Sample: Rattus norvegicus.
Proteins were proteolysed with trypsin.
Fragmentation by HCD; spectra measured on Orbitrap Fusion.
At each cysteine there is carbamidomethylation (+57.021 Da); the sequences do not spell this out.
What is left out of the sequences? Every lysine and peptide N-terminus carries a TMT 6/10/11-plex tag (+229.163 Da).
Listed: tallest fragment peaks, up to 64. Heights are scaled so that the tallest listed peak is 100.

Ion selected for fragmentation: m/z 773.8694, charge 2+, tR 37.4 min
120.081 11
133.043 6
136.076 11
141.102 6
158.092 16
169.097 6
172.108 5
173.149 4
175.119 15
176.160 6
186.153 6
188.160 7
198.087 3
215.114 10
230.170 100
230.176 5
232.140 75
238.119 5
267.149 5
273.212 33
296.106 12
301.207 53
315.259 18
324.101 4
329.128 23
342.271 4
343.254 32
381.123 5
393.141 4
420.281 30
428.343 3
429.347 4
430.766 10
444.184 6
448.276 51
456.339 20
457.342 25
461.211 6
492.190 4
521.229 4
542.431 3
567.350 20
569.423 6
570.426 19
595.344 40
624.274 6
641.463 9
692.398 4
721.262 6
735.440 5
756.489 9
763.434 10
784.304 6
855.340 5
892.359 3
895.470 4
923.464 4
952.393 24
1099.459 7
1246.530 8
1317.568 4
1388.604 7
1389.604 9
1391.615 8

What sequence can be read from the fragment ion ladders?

The precursor, m/z 773.8694 with charge state 2+, has neutral mass 1545.724 Da.

Beginning at water plus a proton (19.018), read the y ions from the C-terminus:
y1 175.119: +156.101 = R
y2 232.140: +57.021 = G
y ion 461.211: +229.071 = tentatively D + N, order unknown
y ion 624.274: +163.063 = Y
y ion 784.304: +160.030 = C(+57.02)
y ion 855.340: +71.036 = A
y ion 952.393: +97.053 = P
y ion 1099.459: +147.066 = F
y ion 1246.530: +147.071 = F
Step from the last y ion to MH+: 300.20 = A with the terminal +229.16

The b ions, taken from the N-terminus, build up from a proton (1.007):
b1 301.207: +300.200 = A with the terminal +229.16
b2 448.276: +147.069 = F
b3 595.344: +147.068 = F
b4 692.398: +97.054 = P
b5 763.434: +71.036 = A
b6 923.464: +160.030 = C(+57.02)

Putting the steps together: AFFPACY[229.071 Da]GR. This is not a full sequence.

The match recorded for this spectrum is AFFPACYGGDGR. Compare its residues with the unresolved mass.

229.071: GGD, 229.070 by calculation
Total: 1545.724 Da calculated, 1545.724 Da from the precursor.

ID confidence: secure
Annotated peaks: imm. F = 120.081 | imm. C(cam) = 133.043 | imm. Y = 136.076 | int PA-CO = 141.102 | y1-NH3 = 158.092 | int PA = 169.097 | y1 = 175.119 | y2-NH3 = 215.114 | tag ion = 230.170 | y2 = 232.140 | a1 = 273.212 | int CY-CO = 296.106 | b1 = 301.207 | int CY = 324.101 | int PAC = 329.128 | int CYG = 381.123 | int YGGD = 393.141 | a2 = 420.281 | y5-NH3 = 444.184 | b2 = 448.276 | y5 = 461.211 | int PACY = 492.190 | a3 = 567.350 | b3 = 595.344 | y6 = 624.274 | b4 = 692.398 | a5 = 735.440 | b5 = 763.434 | y7 = 784.304 | y8 = 855.340 | a6 = 895.470 | b6 = 923.464 | y9 = 952.393 | y10 = 1099.459 | y11 = 1246.530